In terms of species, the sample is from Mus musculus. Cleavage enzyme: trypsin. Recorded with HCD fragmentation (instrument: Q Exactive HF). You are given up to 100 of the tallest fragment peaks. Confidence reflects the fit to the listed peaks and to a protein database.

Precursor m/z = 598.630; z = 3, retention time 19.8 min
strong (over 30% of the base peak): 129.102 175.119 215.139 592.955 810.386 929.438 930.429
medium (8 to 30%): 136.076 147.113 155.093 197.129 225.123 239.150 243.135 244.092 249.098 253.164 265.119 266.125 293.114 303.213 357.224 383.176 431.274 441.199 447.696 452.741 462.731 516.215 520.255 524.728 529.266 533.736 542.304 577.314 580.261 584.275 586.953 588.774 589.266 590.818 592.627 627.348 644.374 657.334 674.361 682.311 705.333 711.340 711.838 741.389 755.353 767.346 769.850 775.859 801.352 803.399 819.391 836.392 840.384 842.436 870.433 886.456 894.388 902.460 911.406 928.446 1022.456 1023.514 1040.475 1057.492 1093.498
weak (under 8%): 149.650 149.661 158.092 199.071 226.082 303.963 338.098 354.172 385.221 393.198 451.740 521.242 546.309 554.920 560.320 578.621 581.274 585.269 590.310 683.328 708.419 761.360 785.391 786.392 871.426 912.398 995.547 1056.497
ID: VRELENEVENEQKR and a sodium ion in place of a proton (+21.982 Da), position not fixed by the fragments
Assignment confidence: highly likely
Protein's organism: Mus musculus
Measured neutral mass: 1792.868 Da
Assignments: 158.092 [y1-NH3], 175.119 [y1], 239.150 [b2-NH3], 303.213 [y2], 357.224 [a3], 385.221 [b3], 393.198 [y6-H2O++], 431.274 [y3], 451.740 [y7++], 542.304 [y4-H2O], 560.320 [y4], 584.275 [y9++], 592.627 [precursor-H2O+++], 592.955 [precursor-NH3+++], 627.348 [b5], 657.334 [y5-NH3], 674.361 [y5], 682.311 [b11++], 705.333 [y11++], 741.389 [b6], 769.850 [y12++], 785.391 [y6-H2O], 803.399 [y6], 810.386 [b13++], 902.460 [y7]